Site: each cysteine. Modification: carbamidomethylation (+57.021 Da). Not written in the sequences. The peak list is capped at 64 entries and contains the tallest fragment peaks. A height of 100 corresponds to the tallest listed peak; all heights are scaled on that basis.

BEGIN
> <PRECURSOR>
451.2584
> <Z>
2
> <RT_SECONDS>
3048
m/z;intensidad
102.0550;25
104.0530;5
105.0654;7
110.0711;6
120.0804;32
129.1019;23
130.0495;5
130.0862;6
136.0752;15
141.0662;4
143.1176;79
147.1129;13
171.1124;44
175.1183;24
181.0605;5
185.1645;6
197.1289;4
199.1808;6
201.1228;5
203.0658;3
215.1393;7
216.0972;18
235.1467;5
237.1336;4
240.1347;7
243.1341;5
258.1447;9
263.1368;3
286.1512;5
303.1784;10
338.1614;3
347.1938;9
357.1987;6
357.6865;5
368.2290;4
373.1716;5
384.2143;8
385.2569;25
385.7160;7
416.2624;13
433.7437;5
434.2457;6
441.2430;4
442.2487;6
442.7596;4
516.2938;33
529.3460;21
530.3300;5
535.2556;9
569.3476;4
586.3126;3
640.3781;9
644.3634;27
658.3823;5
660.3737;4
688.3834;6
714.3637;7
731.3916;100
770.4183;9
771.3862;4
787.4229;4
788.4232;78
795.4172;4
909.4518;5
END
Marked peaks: a2 at 143.1176 | b2 at 171.1124 | y1 at 175.1183 | int(SD) at 203.0658 | b3-H2O at 240.1347 | b3 at 258.1447 | y2-NH3 at 286.1512 | y2 at 303.1784 | y6-H2O++ at 357.1987 | y6-NH3++ at 357.6865 | b4 at 373.1716 | y7-H2O++ at 385.7160 | y3 at 416.2624 | p-H2O++ at 442.2487 | y4 at 529.3460 | y5 at 644.3634 | y7-H2O at 770.4183 | y7 at 788.4232
Top hit: LGSDLIQR - very high, 99%
Modified residues: none | Theoretical neutral mass: 900.5029 Da | Intensity explained: 43% | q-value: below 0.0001 | Organism: Cricetulus griseus | Neutral mass: 900.502 Da

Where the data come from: The sample derives from Cricetulus griseus. Protease: trypsin. Precursors were fragmented using HCD; instrument: Orbitrap Eclipse.